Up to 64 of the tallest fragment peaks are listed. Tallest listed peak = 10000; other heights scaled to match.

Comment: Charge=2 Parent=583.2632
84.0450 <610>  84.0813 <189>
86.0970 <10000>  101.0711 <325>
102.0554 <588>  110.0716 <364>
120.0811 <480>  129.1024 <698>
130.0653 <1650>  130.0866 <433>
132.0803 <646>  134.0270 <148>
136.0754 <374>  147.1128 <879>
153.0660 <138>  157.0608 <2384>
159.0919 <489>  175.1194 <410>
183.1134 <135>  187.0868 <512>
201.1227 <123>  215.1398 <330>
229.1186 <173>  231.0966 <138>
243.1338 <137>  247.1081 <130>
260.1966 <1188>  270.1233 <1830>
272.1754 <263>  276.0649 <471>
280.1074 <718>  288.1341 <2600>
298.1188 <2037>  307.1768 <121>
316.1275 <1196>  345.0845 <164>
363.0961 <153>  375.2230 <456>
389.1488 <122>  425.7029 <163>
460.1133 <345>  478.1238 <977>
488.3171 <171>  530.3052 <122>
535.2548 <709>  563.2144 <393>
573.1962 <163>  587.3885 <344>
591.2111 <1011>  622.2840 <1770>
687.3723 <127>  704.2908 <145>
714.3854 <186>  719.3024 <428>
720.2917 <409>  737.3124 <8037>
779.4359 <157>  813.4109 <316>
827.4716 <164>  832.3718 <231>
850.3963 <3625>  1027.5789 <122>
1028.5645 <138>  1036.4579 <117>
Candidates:
1. EWLN(deam)SC(cam)DLK | 99%
Mods: deamidation on N4 and carbamidomethylation on C6 | Formula: C50H76N12O18S | Organism: Homo sapiens | Residues whose order the peaks leave open: E1-W2
Explained peaks:
84.0450	imm E-H2O
84.0813	imm K-NH3
86.0970	imm L/I
102.0554	a(1)
129.1024	y(1)-H2O
130.0866	y(1)-NH3
147.1128	y(1)
159.0919	imm W
201.1227	LN(deam)-CO internal
229.1186	LN(deam) internal
260.1966	y(2)
276.0649	C(cam)D internal
288.1341	a(2)
298.1188	b(2)-H2O
316.1275	b(2)
345.0845	N(deam)SC(cam)-H2O internal
363.0961	N(deam)SC(cam) internal
375.2230	y(3)
389.1488	C(cam)DL internal
425.7029	y(7)++
478.1238	N(deam)SC(cam)D internal
535.2548	y(4)
622.2840	y(5)
719.3024	y(6)-H2O
720.2917	y(6)-NH3
737.3124	y(6)
850.3963	y(7)

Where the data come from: The sample derives from Homo sapiens. The sample: run type: fraction series; strain: MHCC97H; material: cells; health: hepatocellular carcinoma; method: Q Exactive, data-dependent LC-MS/MS; fraction: fraction 19. MS2 fragmentation method: HCD.